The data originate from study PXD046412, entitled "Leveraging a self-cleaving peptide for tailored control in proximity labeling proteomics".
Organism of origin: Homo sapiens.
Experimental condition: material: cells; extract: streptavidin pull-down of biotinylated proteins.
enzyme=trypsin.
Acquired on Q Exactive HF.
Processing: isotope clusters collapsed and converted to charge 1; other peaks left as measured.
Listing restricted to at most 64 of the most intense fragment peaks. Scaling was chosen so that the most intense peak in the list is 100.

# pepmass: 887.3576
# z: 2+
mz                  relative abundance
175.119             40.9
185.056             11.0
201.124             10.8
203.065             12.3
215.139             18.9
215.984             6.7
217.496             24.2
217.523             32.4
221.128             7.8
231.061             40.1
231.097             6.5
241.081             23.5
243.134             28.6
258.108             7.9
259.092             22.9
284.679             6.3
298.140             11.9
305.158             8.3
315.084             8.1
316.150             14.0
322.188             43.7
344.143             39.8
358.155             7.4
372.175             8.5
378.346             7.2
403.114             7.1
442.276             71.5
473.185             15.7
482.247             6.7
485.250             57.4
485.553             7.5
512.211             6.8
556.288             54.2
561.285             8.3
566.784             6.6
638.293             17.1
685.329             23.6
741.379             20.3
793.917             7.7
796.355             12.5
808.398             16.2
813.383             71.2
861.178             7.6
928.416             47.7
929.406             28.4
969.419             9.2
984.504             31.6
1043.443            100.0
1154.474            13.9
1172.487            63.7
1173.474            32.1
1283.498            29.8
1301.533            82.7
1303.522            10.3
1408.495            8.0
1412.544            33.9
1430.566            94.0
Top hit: DDIEEEDDQEAYFR
ID confidence: very high
Mods: none
Formula: C74H104N18O33
Monoisotopic mass: 1772.7013 Da
Explained intensity: 66%
Organism: Homo sapiens
Measured neutral mass: 1772.701 Da
Interpreted peaks: y1+ = 175.119, y2+ = 322.188, y3+ = 485.250, y4+ = 556.288, y5+ = 685.329, y6+ = 813.383, y7+ = 928.416, y8+ = 1043.443, y9+ = 1172.487, y10+ = 1301.533, y11+ = 1430.566, b2+ = 231.061, b3+ = 344.143, b4+ = 473.185, y2-NH3+ = 305.158, y6-NH3+ = 796.355, y9-H2O+ = 1154.474, a2+ = 203.065, a3+ = 316.150, int IE-CO = 215.139, int EE-CO = 231.097, int EE-H2O = 241.081, int IE = 243.134, int QE = 258.108, int EE = 259.092, int IEE = 372.175